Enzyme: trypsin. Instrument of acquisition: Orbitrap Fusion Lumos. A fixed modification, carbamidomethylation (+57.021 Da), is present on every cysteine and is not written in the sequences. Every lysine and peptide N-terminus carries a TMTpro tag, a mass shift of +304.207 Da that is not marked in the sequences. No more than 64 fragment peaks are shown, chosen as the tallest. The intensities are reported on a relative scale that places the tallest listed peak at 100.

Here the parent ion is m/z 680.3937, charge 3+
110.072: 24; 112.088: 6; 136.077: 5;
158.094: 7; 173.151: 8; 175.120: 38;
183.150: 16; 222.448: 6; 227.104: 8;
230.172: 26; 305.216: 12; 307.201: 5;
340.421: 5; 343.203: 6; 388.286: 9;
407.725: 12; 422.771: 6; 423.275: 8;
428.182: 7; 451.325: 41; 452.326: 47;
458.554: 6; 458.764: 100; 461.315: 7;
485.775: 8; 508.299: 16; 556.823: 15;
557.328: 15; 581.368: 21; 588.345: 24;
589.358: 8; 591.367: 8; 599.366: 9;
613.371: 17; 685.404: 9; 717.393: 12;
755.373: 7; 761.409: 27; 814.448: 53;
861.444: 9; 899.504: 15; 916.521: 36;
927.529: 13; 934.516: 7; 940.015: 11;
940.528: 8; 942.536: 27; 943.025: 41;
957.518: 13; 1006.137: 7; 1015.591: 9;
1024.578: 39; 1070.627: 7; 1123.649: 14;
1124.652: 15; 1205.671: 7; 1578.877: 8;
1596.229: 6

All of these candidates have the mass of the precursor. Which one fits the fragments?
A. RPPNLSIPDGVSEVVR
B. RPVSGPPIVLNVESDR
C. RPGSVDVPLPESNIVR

Selected: C, RPGSVDVPLPESNIVR. Matched b and y ions per candidate: 4 for A, 3 for B and 15 for C.

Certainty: confident
Fragment assignments: Imm-R-NH3 = 112.088, y1-NH3 = 158.094, y1 = 175.120, int. PE = 227.104, whole tag = 305.216, b4-NH3(2+) = 343.203, y7(2+) = 407.725, int. PESN = 428.182, b6(2+) = 458.764, b1 = 461.315, b7(2+) = 508.299, b8(2+) = 556.823, b8(2+) M+1 = 557.328, y5 = 588.345, b9(2+) = 613.371, b4-NH3 = 685.404, y6 = 717.393, b12-NH3(2+) = 761.409, y7 = 814.448, b6-NH3 = 899.504, b6 = 916.521, y8 = 927.529, b7 = 1015.591, y9 = 1024.578, y10 = 1123.649, y10 M+1 = 1124.652